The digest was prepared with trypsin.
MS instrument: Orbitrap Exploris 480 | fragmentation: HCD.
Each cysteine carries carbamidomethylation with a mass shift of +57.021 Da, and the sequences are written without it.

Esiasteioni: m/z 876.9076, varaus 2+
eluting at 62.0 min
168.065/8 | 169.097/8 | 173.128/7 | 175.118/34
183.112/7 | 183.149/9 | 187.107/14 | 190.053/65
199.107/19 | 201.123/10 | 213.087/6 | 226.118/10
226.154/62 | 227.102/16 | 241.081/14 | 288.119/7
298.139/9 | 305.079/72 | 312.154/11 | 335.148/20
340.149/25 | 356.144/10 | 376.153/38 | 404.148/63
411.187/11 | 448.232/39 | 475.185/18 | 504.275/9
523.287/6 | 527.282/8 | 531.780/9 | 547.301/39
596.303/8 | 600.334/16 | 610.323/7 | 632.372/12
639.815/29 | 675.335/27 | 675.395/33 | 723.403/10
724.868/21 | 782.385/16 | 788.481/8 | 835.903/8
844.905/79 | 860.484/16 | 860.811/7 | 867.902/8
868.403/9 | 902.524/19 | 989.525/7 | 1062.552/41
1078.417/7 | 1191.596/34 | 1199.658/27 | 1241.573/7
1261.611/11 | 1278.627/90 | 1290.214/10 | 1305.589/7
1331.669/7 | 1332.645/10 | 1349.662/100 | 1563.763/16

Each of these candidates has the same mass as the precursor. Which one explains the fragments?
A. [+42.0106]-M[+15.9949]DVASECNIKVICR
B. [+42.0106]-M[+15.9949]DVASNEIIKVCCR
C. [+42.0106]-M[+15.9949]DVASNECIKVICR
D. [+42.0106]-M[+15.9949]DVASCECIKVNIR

Option A: [+42.0106]-M[+15.9949]DVASECNIKVICR.

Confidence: near certain, 99%
Interpreted peaks: 175.118 y1 | 335.148 y2 | 448.232 y3 | 547.301 y4 | 675.395 y5 | 788.481 y6 | 902.524 y7 | 1062.552 y8 | 531.780 y8 2+ | 1191.596 y9 | 596.303 y9 2+ | 1278.627 y10 | 639.815 y10 2+ | 1349.662 y11 | 675.335 y11 2+ | 724.868 y12 2+ | 1563.763 y13 | 782.385 y13 2+ | 190.053 b1 | 305.079 b2 | 404.148 b3 | 475.185 b4 | 1078.417 b9 | 1305.589 b11 | 1261.611 y10-NH3 | 1332.645 y11-NH3 | 241.081 b2-CH4SO | 340.149 b3-CH4SO | 411.187 b4-CH4SO | 1241.573 b11-CH4SO | 376.153 a3 | 844.905 precursor-CH4SO 2+ | 867.902 precursor-H2O 2+ | 288.119 ASE internal | 868.403 precursor-H2O 2+ iso1